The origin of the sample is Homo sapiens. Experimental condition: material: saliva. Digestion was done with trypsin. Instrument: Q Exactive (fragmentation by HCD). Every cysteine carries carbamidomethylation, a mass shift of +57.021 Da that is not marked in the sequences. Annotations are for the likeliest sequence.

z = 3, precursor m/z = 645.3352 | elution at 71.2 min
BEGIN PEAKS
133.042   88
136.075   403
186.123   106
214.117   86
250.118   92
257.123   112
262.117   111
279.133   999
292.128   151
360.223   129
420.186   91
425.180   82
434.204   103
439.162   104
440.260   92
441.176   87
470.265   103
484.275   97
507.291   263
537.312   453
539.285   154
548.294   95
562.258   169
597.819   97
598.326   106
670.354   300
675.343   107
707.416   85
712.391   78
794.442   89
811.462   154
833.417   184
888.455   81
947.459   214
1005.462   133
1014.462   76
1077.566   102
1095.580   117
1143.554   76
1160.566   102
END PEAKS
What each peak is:
360.223 y3
507.291 y4
670.354 y5
833.417 y6
947.459 y7
1160.566 y10
434.204 b4
562.258 b5
675.343 b6
888.455 b9
214.117 internal VGG
420.186 internal YQQ
425.180 internal YFN
441.176 internal NYY
136.075 immonium Y
Sequences that fit:
1. AAYQQIVGGVNYYFNVK - very likely, 90%
Modified residues: none | Molecular formula: C91H132N22O25 | Theoretical neutral mass: 1932.9734 Da | Explained intensity: 38% | Backbone bonds with an ion: 10 of 16 | From protein: Cystatin-D (CST5, P28325) | Organism: Homo sapiens | Neutral mass: 1932.984 Da | Termini: one end was not made by the enzyme